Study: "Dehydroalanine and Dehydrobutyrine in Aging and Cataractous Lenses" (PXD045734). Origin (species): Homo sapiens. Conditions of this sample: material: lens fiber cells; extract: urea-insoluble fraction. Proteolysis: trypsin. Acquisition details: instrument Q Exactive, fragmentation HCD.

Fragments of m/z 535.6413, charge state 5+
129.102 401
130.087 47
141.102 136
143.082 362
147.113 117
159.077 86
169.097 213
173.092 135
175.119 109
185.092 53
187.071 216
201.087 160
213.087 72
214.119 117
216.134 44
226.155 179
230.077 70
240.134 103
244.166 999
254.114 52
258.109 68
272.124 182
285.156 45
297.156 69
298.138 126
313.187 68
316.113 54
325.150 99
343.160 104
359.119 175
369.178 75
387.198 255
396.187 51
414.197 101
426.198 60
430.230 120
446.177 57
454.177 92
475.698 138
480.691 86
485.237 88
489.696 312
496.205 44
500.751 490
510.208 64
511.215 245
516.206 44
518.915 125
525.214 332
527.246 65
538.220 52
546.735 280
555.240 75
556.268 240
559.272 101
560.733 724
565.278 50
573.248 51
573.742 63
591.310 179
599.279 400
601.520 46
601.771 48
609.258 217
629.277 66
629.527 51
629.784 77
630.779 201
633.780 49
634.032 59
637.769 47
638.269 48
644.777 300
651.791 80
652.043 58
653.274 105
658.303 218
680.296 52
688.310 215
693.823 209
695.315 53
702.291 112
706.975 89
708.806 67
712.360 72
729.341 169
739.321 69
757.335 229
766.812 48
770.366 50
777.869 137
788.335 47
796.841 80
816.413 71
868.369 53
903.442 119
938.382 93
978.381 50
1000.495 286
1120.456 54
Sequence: AAEAAAAPAESAAPAAGEEPSKEEGEPK with a calcium ion in place of two protons (+37.947 Da); the site is not settled, probable
Protein: Brain acid soluble protein 1 (BASP1, P80723)
Protein positions: 122-149
Organism: Homo sapiens
Observed mass: 2673.170 Da
Marked peaks: 147.113 y1, 244.166 y2, 430.230 y4, 559.272 y5, 688.310 y6, 816.413 y7, 903.442 y8, 1000.495 y9, 500.751 y9^2, 565.278 y10^2, 658.303 y12^2, 693.823 y13^2, 729.341 y14^2, 777.869 y15^2, 518.915 y15^3, 706.975 y21^3, 143.082 b2, 272.124 b3, 343.160 b4, 414.197 b5, 485.237 b6, 556.268 b7, 978.381 b11, 1120.456 b13, 129.102 y1-H2O, 130.087 y1-NH3, 226.155 y2-H2O, 254.114 b3-H2O, 325.150 b4-H2O, 396.187 b5-H2O, 214.119 internal AAA, 240.134 internal AAP, 258.109 internal AGE, 285.156 internal AAAA, 297.156 internal PAAG, 313.187 internal PSK, 316.113 internal GEE, 426.198 internal PAAGE, 555.240 internal PAAGEE